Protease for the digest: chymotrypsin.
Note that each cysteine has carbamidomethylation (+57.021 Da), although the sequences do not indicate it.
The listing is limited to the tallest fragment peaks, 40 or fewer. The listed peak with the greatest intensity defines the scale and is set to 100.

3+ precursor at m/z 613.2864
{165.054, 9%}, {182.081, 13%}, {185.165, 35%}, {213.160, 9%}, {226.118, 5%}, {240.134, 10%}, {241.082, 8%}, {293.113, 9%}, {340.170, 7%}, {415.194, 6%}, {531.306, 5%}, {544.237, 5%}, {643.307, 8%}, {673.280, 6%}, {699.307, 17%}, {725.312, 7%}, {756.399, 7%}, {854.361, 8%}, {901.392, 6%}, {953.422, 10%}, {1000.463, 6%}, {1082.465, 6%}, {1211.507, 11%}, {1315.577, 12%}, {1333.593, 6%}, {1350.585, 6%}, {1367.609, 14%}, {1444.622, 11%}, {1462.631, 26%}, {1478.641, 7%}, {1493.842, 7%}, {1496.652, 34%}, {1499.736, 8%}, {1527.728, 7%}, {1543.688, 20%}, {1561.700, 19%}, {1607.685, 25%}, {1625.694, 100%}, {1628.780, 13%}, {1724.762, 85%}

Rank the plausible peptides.
IVEEREEVEREEEY 0.99

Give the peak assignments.
1625.694 -> y12; 1724.762 -> y13; 185.165 -> a2; 1496.652 -> y11; 1607.685 -> y12-18; 1367.609 -> y10; 182.081 -> y1; 1211.507 -> y9; 953.422 -> y7; 293.113 -> y2-18; 213.160 -> b2; 854.361 -> y6; 1499.736 -> a12; 1527.728 -> b12; 1478.641 -> y11-18; 725.312 -> y5; 1082.465 -> y8; 1350.585 -> y10-17; 415.194 -> internal-EER; 544.237 -> internal-EERE

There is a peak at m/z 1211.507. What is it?
You are looking at y9 at m/z 1211.507, which corresponds to the last 9 residues (EEVEREEEY), charge 1+.

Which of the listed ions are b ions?
b2 and b12.

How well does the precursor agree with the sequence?
m/z calculated: 613.2865. Resulting error: -0.2 ppm.